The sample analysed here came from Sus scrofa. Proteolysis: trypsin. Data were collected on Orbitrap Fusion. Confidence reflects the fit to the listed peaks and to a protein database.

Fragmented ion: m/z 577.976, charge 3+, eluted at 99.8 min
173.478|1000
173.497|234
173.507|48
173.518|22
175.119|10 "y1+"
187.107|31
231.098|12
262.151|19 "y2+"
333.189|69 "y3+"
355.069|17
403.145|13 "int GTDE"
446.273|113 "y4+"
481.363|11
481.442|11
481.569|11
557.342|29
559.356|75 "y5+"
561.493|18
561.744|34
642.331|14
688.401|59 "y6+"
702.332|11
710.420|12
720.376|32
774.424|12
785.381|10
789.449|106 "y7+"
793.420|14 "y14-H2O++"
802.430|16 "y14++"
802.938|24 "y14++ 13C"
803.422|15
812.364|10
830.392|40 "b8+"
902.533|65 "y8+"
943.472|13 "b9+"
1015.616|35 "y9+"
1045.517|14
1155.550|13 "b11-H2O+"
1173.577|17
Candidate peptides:
#1 GAGTDEK(cm)ILTEIIASR (confidence 0.70)